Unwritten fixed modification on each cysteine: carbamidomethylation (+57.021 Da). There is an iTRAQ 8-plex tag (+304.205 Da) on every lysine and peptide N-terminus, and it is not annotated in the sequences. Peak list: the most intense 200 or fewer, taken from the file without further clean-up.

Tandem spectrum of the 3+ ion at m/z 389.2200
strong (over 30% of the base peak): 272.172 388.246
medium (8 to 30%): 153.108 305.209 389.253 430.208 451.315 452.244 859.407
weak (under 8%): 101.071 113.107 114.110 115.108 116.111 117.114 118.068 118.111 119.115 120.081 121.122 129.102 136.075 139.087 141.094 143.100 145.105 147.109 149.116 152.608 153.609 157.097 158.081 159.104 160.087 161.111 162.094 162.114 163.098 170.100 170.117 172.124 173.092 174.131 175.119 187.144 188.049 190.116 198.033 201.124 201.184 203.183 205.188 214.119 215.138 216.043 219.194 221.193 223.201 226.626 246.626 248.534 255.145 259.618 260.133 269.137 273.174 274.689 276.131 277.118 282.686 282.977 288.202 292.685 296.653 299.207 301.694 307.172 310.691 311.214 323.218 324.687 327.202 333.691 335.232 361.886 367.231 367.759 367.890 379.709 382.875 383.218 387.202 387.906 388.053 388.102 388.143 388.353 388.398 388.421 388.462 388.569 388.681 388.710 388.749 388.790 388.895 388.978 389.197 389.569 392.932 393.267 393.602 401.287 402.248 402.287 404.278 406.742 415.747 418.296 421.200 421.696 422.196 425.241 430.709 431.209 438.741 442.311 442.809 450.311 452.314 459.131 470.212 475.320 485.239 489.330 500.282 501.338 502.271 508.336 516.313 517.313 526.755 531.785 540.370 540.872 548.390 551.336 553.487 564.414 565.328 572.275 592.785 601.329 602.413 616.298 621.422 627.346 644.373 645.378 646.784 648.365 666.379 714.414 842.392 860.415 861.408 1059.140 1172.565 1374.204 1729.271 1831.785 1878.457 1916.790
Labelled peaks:
y1 +R 175.119
y2 +P 272.172
y3 +D 387.202
y4 +L 500.282
y5 +T 601.329
y6 +L 714.414
b1 +M(ox) 452.244
b2 +L 565.328
b3 +T 666.379
y2-17 255.145
b3-18 648.365
precursor-64^3 367.890
precursor-18^3 383.218
reporter ion 113.107
reporter ion 114.110
reporter ion 115.108
reporter ion 116.111
reporter ion 117.114
reporter ion 118.111
reporter ion 119.115
reporter ion 121.122
y2 iso1 273.174
Proposed peptide: M(ox)LTLDPR [high]
Formula: C43[13C]7H88N13[15N]O15S
Precursor mass error: -8.4 ppm
Backbone bonds with an ion: 6 of 6
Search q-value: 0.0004
Protein: Protein kinase domain-containing protein (PTTT1_LOCUS25246, A0A8J9SA30)
Position in protein: 148-154
Precursor neutral mass: 1164.638 Da
Order not fixed by the main ion series: none

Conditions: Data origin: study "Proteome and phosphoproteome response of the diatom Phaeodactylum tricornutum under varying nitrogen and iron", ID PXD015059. In terms of species, the sample is from Phaeodactylum tricornutum. Trypsin digestion, iTRAQ 8-plex labelling, fractionation, IMAC phosphopeptide enrichment for phospho runs, LC-MS/MS on LTQ Orbitrap Velos or Velos Pro. Experimental condition: material: cells. Digested with trypsin. What were the spectra measured on? LTQ Orbitrap Velos.